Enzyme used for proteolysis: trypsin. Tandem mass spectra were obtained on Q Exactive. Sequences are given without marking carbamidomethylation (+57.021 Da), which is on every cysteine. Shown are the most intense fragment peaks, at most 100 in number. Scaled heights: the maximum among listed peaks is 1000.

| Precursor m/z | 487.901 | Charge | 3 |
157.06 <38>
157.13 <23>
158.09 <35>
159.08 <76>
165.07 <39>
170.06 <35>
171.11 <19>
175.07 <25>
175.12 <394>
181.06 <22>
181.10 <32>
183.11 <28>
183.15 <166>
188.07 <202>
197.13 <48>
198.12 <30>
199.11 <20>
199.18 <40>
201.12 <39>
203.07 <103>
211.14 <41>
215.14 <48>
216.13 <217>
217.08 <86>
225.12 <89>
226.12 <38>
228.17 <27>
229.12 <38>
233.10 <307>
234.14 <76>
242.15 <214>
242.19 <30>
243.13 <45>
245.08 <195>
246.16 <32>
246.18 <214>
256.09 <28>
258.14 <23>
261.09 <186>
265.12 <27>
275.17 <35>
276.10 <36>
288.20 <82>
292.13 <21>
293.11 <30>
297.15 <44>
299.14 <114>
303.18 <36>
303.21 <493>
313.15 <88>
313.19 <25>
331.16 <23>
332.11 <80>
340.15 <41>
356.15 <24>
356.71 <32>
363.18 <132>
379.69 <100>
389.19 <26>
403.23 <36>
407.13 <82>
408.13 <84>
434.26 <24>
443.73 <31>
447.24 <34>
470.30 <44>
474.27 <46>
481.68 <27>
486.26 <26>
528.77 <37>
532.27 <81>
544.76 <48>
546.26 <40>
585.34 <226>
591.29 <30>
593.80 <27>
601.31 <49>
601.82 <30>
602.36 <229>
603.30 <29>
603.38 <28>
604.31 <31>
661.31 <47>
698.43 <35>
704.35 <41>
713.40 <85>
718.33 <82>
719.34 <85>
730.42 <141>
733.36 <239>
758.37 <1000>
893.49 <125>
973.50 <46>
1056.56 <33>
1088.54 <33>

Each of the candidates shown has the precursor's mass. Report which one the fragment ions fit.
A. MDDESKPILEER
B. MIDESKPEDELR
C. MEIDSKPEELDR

Best fit: C

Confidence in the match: very high
Annotated peaks: y_1 175.12 | y_3 403.23 | y_4 532.27 | y_5 661.31 | y_5 2+ 331.16 | y_6 758.37 | y_6 2+ 379.69 | y_7 2+ 443.73 | y_8 973.50 | y_9 2+ 544.76 | y_10 2+ 601.31 | b_2 261.09 | y_1-NH3 158.09 | a_2 233.10 | int. SKP 313.19 | int. PEE 356.15